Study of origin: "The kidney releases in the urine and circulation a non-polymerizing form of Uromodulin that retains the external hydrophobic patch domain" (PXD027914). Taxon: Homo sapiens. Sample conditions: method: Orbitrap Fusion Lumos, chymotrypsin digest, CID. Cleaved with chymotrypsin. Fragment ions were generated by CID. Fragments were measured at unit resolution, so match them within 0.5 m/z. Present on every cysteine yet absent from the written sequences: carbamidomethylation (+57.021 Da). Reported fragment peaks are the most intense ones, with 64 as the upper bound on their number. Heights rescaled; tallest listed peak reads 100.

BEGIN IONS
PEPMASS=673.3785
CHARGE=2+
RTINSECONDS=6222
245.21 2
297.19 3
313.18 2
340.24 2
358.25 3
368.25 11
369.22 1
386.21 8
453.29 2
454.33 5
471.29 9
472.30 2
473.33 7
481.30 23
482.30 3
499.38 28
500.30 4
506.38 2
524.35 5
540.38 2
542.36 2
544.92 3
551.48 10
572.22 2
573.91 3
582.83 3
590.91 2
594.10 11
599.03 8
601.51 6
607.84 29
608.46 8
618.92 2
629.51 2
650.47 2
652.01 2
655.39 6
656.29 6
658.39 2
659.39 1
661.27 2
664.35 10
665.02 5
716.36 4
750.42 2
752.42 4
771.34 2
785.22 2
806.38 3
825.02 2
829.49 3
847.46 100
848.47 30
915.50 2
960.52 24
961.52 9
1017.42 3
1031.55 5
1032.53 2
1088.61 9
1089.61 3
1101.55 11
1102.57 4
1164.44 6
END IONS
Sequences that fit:
1. SGLGALPRYGELL (confidence 99%)
Precursor error: +1.7 ppm
Intensity explained: 75%
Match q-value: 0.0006
Protein's organism: Homo sapiens
Measured neutral mass: 1344.742 Da
Labelled peaks: 245.21 (y2), 297.19 (b4-H2O), 358.25 (a5), 368.25 (b5-H2O), 369.22 (b5-H2O isotope), 386.21 (b5), 471.29 (a6), 481.30 (b6-H2O), 499.38 (b6), 500.30 (b6 isotope), 544.92 (y10^2), 551.48 (b11^2), 601.51 (y11^2), 607.84 (b12^2), 664.35 (prec-H2O^2), 752.42 (b8), 829.49 (y7-H2O), 847.46 (y7), 848.47 (y7 isotope), 915.50 (b9), 960.52 (y8), 961.52 (y8 isotope), 1031.55 (y9), 1032.53 (y9 isotope), 1088.61 (y10), 1089.61 (y10 isotope), 1101.55 (b11), 1102.57 (b11 isotope)